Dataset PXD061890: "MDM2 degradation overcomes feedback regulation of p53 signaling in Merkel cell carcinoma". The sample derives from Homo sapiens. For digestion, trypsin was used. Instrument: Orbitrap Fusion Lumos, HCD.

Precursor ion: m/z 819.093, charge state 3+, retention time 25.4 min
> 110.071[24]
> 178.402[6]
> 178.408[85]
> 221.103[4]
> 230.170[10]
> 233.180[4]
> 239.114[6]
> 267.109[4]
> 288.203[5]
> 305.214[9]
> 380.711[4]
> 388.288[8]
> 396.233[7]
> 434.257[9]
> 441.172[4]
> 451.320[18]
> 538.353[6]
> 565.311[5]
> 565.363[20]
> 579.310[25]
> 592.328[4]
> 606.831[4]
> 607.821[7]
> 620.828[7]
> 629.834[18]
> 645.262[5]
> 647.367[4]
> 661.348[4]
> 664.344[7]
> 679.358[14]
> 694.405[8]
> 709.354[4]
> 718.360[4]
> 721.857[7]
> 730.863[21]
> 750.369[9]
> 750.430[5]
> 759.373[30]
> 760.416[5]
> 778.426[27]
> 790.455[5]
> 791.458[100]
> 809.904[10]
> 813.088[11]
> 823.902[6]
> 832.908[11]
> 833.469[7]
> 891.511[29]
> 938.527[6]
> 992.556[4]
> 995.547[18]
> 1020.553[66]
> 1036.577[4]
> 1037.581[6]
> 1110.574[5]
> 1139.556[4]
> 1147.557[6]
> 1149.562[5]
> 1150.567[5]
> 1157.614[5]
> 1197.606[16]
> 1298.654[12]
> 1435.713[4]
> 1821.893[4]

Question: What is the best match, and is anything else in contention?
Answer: (tmtpro)-EGTSVLEHTSDGFPENK(tmtpro) 99%

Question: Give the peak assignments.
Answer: [(110.07, "imm H"), (221.10, "int. HT-H2O"), (239.11, "int. HT"), (267.11, "int. EH"), (305.21, "cleaved tag"), (396.23, "y4++"), (434.26, "b1"), (441.17, "int. HTSD"), (451.32, "y1"), (565.36, "y2"), (579.31, "b8++"), (592.33, "b3"), (620.83, "b9-H2O++"), (629.83, "b9++"), (661.35, "b4-H2O"), (664.34, "b10-H2O++"), (679.36, "b4"), (694.41, "y3"), (709.35, "y10-H2O++"), (718.36, "y10++"), (721.86, "b11-H2O++"), (730.86, "b11++"), (750.37, "b12-H2O++"), (750.43, "a5"), (759.37, "b12++"), (760.42, "b5-H2O"), (778.43, "b5"), (791.46, "y4"), (813.09, "precursor-H2O+++"), (823.90, "b13-H2O++"), (832.91, "b13++"), (891.51, "b6"), (938.53, "y5"), (992.56, "a7"), (995.55, "y6"), (1020.55, "b7"), (1110.57, "y7"), (1157.61, "b8"), (1197.61, "y8"), (1298.65, "y9"), (1435.71, "y10")]

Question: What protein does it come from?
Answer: U3 small nucleolar RNA-associated protein 15 homolog (UTP15, Q8TED0), residues 498 to 514.